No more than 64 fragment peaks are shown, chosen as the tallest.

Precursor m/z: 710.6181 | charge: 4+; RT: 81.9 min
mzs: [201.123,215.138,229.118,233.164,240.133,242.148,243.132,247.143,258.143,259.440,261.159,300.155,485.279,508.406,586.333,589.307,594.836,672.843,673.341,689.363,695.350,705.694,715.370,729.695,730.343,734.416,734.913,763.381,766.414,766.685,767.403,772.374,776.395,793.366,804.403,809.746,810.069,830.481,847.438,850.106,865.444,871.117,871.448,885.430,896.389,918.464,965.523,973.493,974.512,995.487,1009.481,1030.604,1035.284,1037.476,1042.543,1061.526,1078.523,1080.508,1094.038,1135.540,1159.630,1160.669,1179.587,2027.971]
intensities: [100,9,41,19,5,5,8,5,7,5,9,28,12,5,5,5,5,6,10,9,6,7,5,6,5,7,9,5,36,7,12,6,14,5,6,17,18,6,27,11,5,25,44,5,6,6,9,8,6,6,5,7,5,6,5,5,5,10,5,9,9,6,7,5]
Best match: DLAILQCHGELDPM[+15.9949]VPVRFGALTAEK
Assignment confidence: 0.90
Alternative assignments: n/a
Elemental formula: C125H203N33O38S2 | Theoretical neutral mass: 2838.4408 Da | Matched intensity: 54% | Bond coverage: 7 of 25 | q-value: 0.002 | From protein: Acyl-protein thioesterase 2 (LYPLA2, O95372) | Position in protein: 165-190 | Precursor neutral mass: 2838.443 Da
Labelled peaks: 594.836 y11^2+; 766.414 y14^2+; 973.493 y18^2+; 809.746 y22^3+; 847.438 y23^3+; 871.117 y24^3+; 229.118 b2; 300.155 b3; 1080.508 b10; 258.143 y2-18; 586.333 y11-17^2+; 734.416 y14-64^2+; 201.123 a2; 215.138 int LT; 242.148 int LQ; 243.132 int EL; 734.913 y14-64^2+ iso1; 871.448 y24^3+ iso1

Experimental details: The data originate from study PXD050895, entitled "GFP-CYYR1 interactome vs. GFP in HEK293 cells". The specimen is from Homo sapiens. GFP-Trap pull-down from transfected HEK293 lysates, on-bead trypsin/LysC digestion, C18 StageTip desalting; nanoLC (50 cm C18, 91 min gradient) on Q Exactive HF-X, data-dependent top-20 HCD, label-free quantification. The sample: strain: HEK293; material: cell lysate; extract: GFP-Trap affinity pull-down. Proteolysis was carried out with trypsin. The instrument was Q Exactive HF-X, and the fragmentation method was HCD.